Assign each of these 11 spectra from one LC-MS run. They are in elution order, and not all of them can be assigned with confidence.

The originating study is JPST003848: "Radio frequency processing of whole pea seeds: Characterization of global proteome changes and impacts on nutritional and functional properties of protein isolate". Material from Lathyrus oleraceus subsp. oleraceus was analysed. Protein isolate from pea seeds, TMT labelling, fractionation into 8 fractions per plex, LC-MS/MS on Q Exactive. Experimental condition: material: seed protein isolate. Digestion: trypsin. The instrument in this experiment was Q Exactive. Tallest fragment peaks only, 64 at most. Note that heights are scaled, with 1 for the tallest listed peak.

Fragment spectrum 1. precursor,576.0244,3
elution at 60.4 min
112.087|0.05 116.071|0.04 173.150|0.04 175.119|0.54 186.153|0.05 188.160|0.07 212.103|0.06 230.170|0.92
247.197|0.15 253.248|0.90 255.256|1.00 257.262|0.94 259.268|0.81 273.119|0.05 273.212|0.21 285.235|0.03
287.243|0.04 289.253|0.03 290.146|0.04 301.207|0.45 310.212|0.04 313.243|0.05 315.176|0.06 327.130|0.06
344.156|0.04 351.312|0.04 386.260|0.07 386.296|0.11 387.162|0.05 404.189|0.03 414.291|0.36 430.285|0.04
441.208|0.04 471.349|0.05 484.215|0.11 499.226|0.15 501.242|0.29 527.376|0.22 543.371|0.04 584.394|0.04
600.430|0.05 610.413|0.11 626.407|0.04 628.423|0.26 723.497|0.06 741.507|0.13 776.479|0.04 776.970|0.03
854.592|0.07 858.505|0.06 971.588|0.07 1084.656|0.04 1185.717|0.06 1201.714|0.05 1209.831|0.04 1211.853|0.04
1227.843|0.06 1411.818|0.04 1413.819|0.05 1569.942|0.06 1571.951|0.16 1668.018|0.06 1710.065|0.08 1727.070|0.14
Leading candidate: unknown
Observed mass: 1725.051 Da

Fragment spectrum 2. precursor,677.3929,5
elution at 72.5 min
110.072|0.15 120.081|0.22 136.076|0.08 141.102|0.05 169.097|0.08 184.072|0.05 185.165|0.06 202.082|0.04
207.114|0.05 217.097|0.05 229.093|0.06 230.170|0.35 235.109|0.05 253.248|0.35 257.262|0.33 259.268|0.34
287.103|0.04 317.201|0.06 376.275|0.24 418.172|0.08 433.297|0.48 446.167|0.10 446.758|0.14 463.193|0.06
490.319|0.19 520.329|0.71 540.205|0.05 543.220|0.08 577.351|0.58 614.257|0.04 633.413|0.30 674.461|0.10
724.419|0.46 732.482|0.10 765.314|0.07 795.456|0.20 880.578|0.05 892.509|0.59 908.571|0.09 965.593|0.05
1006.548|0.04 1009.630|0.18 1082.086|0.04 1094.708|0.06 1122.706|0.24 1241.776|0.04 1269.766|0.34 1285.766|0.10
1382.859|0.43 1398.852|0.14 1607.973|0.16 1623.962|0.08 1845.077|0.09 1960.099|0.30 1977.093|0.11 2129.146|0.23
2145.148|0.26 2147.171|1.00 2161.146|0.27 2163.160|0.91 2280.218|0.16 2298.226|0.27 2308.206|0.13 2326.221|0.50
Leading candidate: [TMT6plex]-SK[TMT6plex]PHTIFLPQH[Oxidation]TDADYILVVLSGK[TMT6plex]
Conf.: 0.35
Also possible: [TMT6plex]-SK[TMT6plex]PHTIFLP[Oxidation]QHTDADYILVVLSGK[TMT6plex] [0.30]; other [0.35]
Observed mass: 3381.928 Da
Interpreted peaks, assuming the first: 110.072 Imm-H | 120.081 Imm-F | 136.076 Imm-Y | 230.170 tag ion | 317.201 b1 | 376.275 y1 | 433.297 y2 | 520.329 y3 | 633.413 y4 | 674.461 b2 | 732.482 y5 | 880.578 a4 | 908.571 b4 | 1082.086 b15²⁺ | 1094.708 a6 | 1122.706 b6 | 1241.776 a7 | 1269.766 b7 | 1382.859 b8 | 1607.973 b10 | 1977.093 b13 | 2145.148 b15-H2O | 2163.160 b15 | 2298.226 a16 | 2308.206 b16-H2O | 2326.221 b16

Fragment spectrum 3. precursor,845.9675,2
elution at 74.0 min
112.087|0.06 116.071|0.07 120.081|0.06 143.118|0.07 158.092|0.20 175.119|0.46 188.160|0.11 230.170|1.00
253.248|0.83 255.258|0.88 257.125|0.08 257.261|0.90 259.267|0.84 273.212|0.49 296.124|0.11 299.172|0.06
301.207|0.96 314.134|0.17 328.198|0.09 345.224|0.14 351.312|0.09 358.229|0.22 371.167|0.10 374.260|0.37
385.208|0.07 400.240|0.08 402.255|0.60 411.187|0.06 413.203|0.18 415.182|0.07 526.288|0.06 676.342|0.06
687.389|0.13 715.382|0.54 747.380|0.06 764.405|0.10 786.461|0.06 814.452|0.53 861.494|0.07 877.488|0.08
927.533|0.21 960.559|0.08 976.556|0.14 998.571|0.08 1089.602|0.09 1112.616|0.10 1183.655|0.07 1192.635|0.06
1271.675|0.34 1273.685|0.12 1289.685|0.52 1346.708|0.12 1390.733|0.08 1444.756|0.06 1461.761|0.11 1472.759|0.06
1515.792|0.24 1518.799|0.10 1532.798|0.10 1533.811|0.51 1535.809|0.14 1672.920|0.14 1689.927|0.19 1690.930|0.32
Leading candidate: none found
Observed mass: 1689.920 Da

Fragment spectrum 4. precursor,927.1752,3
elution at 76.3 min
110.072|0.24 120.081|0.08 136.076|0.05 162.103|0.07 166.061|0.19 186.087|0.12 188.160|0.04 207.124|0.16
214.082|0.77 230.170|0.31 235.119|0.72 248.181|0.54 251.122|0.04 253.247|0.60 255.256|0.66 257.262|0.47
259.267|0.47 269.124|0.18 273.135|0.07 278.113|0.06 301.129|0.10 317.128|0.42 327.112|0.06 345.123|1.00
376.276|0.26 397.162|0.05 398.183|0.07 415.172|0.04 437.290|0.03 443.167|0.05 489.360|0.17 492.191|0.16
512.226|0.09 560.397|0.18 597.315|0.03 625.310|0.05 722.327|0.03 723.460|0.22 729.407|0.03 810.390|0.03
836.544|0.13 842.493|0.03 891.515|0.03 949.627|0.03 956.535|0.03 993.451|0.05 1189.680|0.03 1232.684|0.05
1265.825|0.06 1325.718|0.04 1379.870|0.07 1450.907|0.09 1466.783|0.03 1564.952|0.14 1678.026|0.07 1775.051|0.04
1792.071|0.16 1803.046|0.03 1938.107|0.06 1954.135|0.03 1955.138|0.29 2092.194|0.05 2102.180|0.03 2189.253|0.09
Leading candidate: [TMT6plex]-NTM[Oxidation]FVPHYNLNANS[Dehydrated]IIYALK[TMT6plex]
Conf.: 0.20
Also possible: [TMT6plex]-NT[Dehydrated]M[Oxidation]FVPHYNLNANSIIYALK[TMT6plex] [0.15]; other [0.65]
Observed mass: 2778.504 Da
Interpreted peaks, assuming the first: 110.072 Imm-H | 120.081 Imm-F | 136.076 Imm-Y | 230.170 tag ion | 376.276 y1 | 489.360 y2 | 560.397 y3 | 723.460 y4 | 836.544 y5 | 949.627 y6

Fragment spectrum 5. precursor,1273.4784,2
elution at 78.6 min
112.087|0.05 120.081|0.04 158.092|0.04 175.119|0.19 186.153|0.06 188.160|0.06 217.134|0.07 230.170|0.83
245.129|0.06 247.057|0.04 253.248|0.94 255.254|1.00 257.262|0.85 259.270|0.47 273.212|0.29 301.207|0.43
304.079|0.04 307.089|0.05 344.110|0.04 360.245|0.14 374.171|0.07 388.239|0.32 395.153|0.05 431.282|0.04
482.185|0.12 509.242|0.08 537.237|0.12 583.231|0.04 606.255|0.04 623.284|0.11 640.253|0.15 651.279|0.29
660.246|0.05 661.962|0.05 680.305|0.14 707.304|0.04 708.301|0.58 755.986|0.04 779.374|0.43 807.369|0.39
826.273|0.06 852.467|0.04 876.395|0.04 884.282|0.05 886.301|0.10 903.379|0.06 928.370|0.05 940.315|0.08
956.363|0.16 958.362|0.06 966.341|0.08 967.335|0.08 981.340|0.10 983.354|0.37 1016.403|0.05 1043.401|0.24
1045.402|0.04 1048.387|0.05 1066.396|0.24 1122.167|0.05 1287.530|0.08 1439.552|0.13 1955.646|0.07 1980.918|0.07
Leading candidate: [+229.1629]-ASC[+45.9877]NGVC[+45.9877]SPFEM[+15.9949]PPC[+45.9877]GTSAC[+45.9877]R
Conf.: 0.90
Observed mass: 2544.942 Da
Interpreted peaks: 112.087 Imm-R-NH3 | 120.081 Imm-F | 158.092 y1-NH3 | 175.119 y1 | 230.170 tag ion | 273.212 a1 | 301.207 b1 | 304.079 PC[+45.9877]G internal | 307.089 y2-NH3 | 344.110 PPC[+45.9877] internal | 360.245 a2 | 374.171 PFE internal | 388.239 b2 | 395.153 y3 | 482.185 y4 | 509.242 a3 | 537.237 b3 | 583.231 y5 | 623.284 a4 | 640.253 y6 | 651.279 b4 | 680.305 a5 | 708.301 b5 | 779.374 a6 | 807.369 b6 | 886.301 y8 | 928.370 a7 | 956.363 b7 | 983.354 y9 | 1043.401 b8 | 1066.396 y10-CH4SO | 1287.530 b10 | 1439.552 y13-CH4SO

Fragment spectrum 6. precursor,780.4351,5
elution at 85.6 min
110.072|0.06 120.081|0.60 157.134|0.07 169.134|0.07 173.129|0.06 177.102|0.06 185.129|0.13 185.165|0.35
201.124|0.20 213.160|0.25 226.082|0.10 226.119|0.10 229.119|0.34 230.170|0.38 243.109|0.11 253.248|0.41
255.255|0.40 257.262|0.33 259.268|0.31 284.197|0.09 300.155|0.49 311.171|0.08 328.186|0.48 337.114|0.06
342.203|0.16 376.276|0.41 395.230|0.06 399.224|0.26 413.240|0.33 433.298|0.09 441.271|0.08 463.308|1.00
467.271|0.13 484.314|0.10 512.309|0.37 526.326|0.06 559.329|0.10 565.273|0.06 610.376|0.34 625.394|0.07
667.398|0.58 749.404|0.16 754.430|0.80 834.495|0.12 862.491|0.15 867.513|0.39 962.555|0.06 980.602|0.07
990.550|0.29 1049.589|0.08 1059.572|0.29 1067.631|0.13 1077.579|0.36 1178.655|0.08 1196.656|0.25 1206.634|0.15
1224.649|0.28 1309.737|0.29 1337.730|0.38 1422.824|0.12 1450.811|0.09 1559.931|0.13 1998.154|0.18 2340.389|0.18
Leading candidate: VLDLAIPVNRPGQIQSFLLSGNQNQQSILSGFSK[TMT6plex]
Conf.: 0.45
Also possible: VLDLAIPVNRPGQLQSFLLSGNQNQQSILSGFSK[TMT6plex] [0.45]
Observed mass: 3897.139 Da
Interpreted peaks, assuming the first: 120.081 Imm-F | 157.134 LA-CO internal | 173.129 LS-CO internal | 185.129 LA internal | 185.165 a2 | 201.124 LS internal | 213.160 b2 | 229.119 LD internal | 230.170 tag ion | 243.109 NQ internal | 300.155 DLA internal | 311.171 PVN internal | 328.186 b3 | 342.203 LDL internal | 376.276 y1 | 413.240 LDLA internal | 441.271 b4 | 463.308 y2 | 467.271 PVNR internal | 484.314 a5 | 512.309 b5 | 610.376 y3 | 625.394 b6 | 667.398 y4 | 754.430 y5 | 867.513 y6 | 980.602 y7 | 1059.572 y27³⁺ | 1067.631 y8 | 1178.655 y9-NH3 | 1206.634 y20²⁺

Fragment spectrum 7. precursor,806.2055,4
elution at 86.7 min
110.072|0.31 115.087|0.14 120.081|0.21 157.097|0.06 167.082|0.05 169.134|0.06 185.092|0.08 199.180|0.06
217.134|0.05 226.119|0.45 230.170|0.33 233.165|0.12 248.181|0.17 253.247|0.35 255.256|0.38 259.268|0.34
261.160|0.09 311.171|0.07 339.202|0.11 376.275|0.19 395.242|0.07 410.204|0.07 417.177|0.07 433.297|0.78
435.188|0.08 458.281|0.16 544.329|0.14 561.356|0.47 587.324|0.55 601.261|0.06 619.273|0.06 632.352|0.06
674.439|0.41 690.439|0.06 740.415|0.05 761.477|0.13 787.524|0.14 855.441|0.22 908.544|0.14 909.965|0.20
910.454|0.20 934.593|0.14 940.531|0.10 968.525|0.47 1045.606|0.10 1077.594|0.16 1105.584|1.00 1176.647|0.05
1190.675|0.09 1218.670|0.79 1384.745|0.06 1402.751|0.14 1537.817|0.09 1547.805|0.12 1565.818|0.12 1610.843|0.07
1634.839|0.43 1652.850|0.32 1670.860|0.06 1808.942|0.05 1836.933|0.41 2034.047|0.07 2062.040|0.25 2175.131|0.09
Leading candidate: [TMT6plex]-T[Formyl]IDPNGLHLPSYSPSPQLIFIIQGK[TMT6plex]
Conf.: 0.85
Also possible: other [0.15]
Elemental formula: C144[13C]8H239N33[15N]2O41
Observed mass: 3220.793 Da
Stretches of unproven order: T1-D3, P4-G6, P10-S11, P14-S15, P16-Q17
Interpreted peaks: 110.072 Imm-H | 120.081 Imm-F | 157.097 PS-CO internal | 167.082 PS-H2O internal | 185.092 PS internal | 226.119 PQ internal | 230.170 tag ion | 233.165 IF-CO internal | 261.160 IF internal | 339.202 PQL internal | 376.275 y1 | 410.204 PSPQ internal | 433.297 y2 | 435.188 PSYS internal | 544.329 y3-NH3 | 561.356 y3 | 587.324 b3 | 619.273 PSYSPS internal | 632.352 PNGLHL internal | 674.439 y4 | 787.524 y5 | 855.441 b6 | 909.965 b15-H2O²⁺ | 910.454 b15-NH3²⁺ | 934.593 y6 | 940.531 a7 | 968.525 b7 | 1077.594 a8 | 1105.584 b8 | 1190.675 a9 | 1218.670 b9 | 1384.745 b11-H2O | 1402.751 b11 | 1537.817 a12 | 1547.805 b12-H2O | 1565.818 b12 | 1634.839 b13-H2O | 1652.850 b13 | 1808.942 a15 | 1836.933 b15 | 2034.047 a17 | 2062.040 b17 | 2175.131 b18

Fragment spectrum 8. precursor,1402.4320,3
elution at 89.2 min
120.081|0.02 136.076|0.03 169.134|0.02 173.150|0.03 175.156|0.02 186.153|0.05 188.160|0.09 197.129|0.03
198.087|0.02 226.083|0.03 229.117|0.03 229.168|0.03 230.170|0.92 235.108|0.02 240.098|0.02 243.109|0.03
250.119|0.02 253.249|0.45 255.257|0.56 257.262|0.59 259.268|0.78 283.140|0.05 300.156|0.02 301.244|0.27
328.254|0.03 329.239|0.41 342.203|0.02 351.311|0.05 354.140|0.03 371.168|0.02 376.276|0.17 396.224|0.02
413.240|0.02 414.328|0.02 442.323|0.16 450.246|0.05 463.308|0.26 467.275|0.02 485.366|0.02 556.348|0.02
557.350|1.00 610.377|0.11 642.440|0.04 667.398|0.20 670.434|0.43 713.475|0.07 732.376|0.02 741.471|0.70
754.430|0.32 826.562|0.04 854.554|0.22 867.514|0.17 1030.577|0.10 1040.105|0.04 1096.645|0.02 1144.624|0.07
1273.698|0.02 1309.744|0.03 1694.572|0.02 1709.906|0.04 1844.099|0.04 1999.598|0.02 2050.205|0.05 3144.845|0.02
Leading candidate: [TMT6plex]-VLDLAIPVN[Deamidated]RPGQLQSFLLSGNQNQQNYLSGFSK[TMT6plex]
Conf.: 0.20
Also possible: [TMT6plex]-VLDLAIPVNRPGQLQSFLLSGN[Deamidated]QNQQNYLSGFSK[TMT6plex] [0.15]; [TMT6plex]-VLDLAIPVNRPGQLQSFLLSGNQN[Deamidated]QQNYLSGFSK[TMT6plex] [0.10]; [TMT6plex]-VLDLAIPVNRPGQLQSFLLSGNQNQQNYLSGFSK[TMT6plex] as its M+1 isotope [0.10]; other [0.45]
Observed mass: 4204.274 Da
Interpreted peaks, assuming the first: 120.081 Imm-F | 136.076 Imm-Y | 169.134 PV-CO internal | 197.129 PV internal | 229.117 LD internal | 230.170 tag ion | 235.108 SF internal | 243.109 NQ internal | 283.140 PGQ internal | 300.156 DLA internal | 301.244 a1 | 329.239 b1 | 342.203 LDL internal | 371.168 QNQ internal | 376.276 y1 | 396.224 PGQL internal | 413.240 LDLA internal | 414.328 a2 | 442.323 b2 | 463.308 y2 | 557.350 b3 | 610.377 y3 | 642.440 a4 | 667.398 y4 | 670.434 b4 | 713.475 a5 | 741.471 b5 | 754.430 y5 | 826.562 a6 | 854.554 b6 | 867.514 y6 | 1030.577 y7 | 1096.645 b18²⁺ | 1144.624 y8

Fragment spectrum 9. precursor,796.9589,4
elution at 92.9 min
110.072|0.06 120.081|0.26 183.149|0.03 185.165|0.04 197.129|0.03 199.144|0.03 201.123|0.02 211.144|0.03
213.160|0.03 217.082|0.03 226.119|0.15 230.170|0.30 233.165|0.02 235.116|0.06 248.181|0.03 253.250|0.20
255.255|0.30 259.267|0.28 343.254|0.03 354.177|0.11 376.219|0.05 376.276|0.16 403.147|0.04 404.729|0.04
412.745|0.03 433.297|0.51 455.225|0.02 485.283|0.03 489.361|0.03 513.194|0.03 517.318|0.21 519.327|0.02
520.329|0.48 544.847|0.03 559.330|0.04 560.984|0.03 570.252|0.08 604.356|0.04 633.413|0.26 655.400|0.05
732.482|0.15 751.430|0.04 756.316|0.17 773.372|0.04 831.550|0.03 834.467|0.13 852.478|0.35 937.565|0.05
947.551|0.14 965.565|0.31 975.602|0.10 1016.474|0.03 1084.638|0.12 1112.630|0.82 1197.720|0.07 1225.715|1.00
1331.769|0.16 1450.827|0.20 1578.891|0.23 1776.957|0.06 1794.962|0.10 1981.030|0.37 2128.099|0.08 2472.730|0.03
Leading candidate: [TMT6plex]-SK[Lactyl]PHTIFLPQQTDADFILVVLSGK[TMT6plex]
Conf.: 0.75
Also possible: other [0.25]
Observed mass: 3183.806 Da
Interpreted peaks: 110.072 Imm-H | 120.081 Imm-F | 183.149 LP-CO internal | 185.165 LV-CO internal | 199.144 VV internal | 201.123 LS internal | 211.144 LP internal | 213.160 LV internal | 217.082 TD internal | 226.119 PQ internal | 230.170 tag ion | 354.177 PQQ internal | 376.219 b4²⁺ | 376.276 y1 | 403.147 TDAD internal | 433.297 y2 | 455.225 PQQT internal | 517.318 b2 | 520.329 y3 | 570.252 PQQTD internal | 604.356 b8-H2O²⁺ | 633.413 y4 | 732.482 y5 | 751.430 b4 | 831.550 y6 | 834.467 b5-H2O | 852.478 b5 | 937.565 a6 | 947.551 b6-H2O | 965.565 b6 | 1084.638 a7 | 1112.630 b7 | 1197.720 a8 | 1225.715 b8 | 1450.827 b10 | 1578.891 b11 | 1776.957 b13-H2O | 1794.962 b13 | 1981.030 b15 | 2128.099 b16

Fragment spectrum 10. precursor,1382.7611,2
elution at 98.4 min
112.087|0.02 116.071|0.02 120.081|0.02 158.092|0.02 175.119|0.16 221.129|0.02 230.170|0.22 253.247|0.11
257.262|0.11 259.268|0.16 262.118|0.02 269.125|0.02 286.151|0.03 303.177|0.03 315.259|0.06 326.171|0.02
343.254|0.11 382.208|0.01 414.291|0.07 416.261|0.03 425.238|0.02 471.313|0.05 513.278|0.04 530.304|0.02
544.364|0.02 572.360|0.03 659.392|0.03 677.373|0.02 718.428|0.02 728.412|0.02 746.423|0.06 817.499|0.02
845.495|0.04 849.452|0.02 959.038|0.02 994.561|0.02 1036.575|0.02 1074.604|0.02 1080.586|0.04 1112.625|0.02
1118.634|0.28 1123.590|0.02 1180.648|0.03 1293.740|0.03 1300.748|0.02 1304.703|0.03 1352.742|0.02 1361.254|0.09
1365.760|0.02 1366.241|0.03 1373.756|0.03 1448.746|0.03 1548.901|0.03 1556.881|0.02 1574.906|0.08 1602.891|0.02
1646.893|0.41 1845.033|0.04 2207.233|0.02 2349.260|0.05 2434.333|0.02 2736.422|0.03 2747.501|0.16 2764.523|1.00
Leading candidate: [TMT6plex]-LAGTSSVINNLPLDVVAATFNLQR and a sodium ion in place of a proton (+21.982 Da), position not fixed by the fragments
Conf.: 0.90
Observed mass: 2763.508 Da
Interpreted peaks: 112.087 Imm-R-NH3 | 120.081 Imm-F | 158.092 y1-NH3 | 175.119 y1 | 230.170 tag ion | 286.151 y2-NH3 | 303.177 y2 | 315.259 a1 | 343.254 b1 | 414.291 b2 | 416.261 y3 | 471.313 b3 | 513.278 y4-NH3 | 530.304 y4 | 544.364 a4 | 572.360 b4 | 659.392 b5 | 677.373 y5 | 718.428 a6 | 728.412 b6-H2O | 746.423 b6 | 817.499 a7 | 845.495 b7 | 849.452 y7 | 1118.634 y10 | 1373.756 prec-H2O²⁺ | 1448.746 y13-NH3 | 1646.893 b14 | 1845.033 b16 | 2349.260 b21 | 2764.523 prec

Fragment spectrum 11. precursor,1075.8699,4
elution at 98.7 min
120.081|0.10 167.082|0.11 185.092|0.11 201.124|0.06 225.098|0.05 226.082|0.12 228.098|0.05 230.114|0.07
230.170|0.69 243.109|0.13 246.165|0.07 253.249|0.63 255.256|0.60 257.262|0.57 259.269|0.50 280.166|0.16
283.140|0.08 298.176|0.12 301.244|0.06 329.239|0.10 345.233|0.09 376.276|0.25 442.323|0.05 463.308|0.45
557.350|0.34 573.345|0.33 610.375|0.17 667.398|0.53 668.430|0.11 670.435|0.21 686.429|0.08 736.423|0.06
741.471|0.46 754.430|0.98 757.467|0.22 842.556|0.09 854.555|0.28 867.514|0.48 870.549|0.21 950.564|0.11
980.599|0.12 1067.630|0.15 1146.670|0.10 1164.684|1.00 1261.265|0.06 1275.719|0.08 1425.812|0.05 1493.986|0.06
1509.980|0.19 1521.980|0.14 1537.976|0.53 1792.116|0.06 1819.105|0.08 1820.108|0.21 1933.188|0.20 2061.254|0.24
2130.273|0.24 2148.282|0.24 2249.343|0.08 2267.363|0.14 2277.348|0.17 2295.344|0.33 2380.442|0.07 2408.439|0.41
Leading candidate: [TMT6plex]-VLDLAIPVNK[TMT6plex]P[Oxidation]GQLQSFLLSGTQNQPSLLSGFSK[TMT6plex]
Conf.: 0.70
Also possible: [TMT6plex]-VLDLAIP[Oxidation]VNK[TMT6plex]PGQLQSFLLSGTQNQPSLLSGFSK[TMT6plex] [0.05]; other [0.25]
Observed mass: 4299.450 Da
Interpreted peaks, assuming the first: 120.081 Imm-F | 167.082 PS-H2O internal | 185.092 PS internal | 201.124 LS internal | 230.114 TQ internal | 230.170 tag ion | 243.109 QN internal | 280.166 PSL-H2O internal | 298.176 PSL internal | 301.244 a1 | 329.239 b1 | 376.276 y1 | 442.323 b2 | 463.308 y2 | 557.350 b3 | 610.375 y3 | 667.398 y4 | 668.430 PVNK[TMT6plex] internal | 670.435 b4 | 736.423 y5-H2O | 741.471 b5 | 754.430 y5 | 854.555 b6 | 867.514 y6 | 980.599 y7 | 1067.630 y8 | 1146.670 y9-H2O | 1164.684 y9 | 1261.265 b19²⁺ | 1275.719 y10-NH3 | 1493.986 a10 | 1521.980 b10 | 1792.116 a13 | 1820.108 b13 | 1933.188 b14 | 2061.254 b15 | 2130.273 b16-H2O | 2148.282 b16 | 2267.363 a17 | 2277.348 b17-H2O | 2295.344 b17 | 2380.442 a18 | 2408.439 b18